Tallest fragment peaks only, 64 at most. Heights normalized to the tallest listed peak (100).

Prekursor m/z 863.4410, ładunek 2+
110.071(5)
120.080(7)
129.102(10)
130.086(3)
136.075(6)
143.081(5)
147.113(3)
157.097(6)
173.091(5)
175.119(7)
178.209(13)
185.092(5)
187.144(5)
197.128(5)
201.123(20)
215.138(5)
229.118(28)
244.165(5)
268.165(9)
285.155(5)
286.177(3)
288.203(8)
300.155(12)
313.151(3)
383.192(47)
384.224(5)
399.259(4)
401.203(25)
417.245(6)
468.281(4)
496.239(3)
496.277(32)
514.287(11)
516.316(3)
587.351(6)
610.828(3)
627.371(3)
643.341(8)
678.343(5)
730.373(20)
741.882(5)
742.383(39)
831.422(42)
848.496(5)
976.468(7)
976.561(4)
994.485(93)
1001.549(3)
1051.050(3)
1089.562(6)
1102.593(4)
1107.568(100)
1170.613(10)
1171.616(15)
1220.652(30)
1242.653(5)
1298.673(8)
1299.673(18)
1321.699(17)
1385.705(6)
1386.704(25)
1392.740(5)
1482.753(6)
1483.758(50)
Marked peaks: no ion series assigned
Top hit: no confident match
Neutral mass: 1724.867 Da

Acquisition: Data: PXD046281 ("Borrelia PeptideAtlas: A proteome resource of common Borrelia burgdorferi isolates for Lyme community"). The sample analysed here came from Borreliella burgdorferi. Sample details: run type: fraction series; strain: B31-5A4; extract: total proteome, high pH reversed-phase fractionation; fraction: fraction 3.